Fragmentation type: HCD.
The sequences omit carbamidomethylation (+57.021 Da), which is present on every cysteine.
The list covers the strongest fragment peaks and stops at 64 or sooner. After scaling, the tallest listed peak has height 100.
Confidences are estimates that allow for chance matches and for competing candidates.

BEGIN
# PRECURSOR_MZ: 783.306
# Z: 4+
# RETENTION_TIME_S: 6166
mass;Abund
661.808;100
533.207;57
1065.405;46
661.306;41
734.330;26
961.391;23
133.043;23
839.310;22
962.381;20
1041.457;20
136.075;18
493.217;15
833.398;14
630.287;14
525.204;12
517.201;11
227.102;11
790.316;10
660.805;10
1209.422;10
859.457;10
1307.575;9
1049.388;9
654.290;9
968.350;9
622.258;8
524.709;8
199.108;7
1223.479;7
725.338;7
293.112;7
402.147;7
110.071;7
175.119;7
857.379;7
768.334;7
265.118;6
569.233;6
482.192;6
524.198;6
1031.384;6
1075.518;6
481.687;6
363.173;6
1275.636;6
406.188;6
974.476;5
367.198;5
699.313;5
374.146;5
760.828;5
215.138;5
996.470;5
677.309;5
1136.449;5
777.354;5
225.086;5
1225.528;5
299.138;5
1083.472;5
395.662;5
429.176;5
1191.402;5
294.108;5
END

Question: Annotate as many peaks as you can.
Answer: 533.207 -> y9^2, 1065.405 -> y9, 961.391 -> y18^2, 133.043 -> imm(C(cam)), 839.310 -> y7, 962.381 -> b8, 136.075 -> imm(Y), 493.217 -> y4, 630.287 -> b5, 525.204 -> b9^2, 517.201 -> b4, 227.102 -> int(PE), 790.316 -> b6, 1209.422 -> b10, 1049.388 -> b9, 968.350 -> y8, 622.258 -> y5, 199.108 -> int(PE-28), 1223.479 -> y11, 293.112 -> int(YE), 110.071 -> imm(H), 175.119 -> y1, 265.118 -> int(YE-28), 482.192 -> b8^2 iso1, 524.198 -> y9-18^2, 1031.384 -> b9-18, 481.687 -> b8^2, 406.188 -> y3, 760.828 -> y14^2, 1136.449 -> y10, 395.662 -> b6^2, 1191.402 -> b10-18

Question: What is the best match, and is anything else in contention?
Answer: {"SHYELCGDSCPGSCPSLSAPEGCESACR": "99%"}

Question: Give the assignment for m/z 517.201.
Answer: Ion: b4. m/z: 517.201. Corresponds to the first 4 residues (SHYE), charge 1+.

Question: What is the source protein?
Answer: IgGFc-binding protein (FCGBP, Q9Y6R7), residues 2341 to 2368.

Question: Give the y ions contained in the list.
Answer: y1, y3, y4, y5, y7, y8, y9, y10, y11, y14 and y18.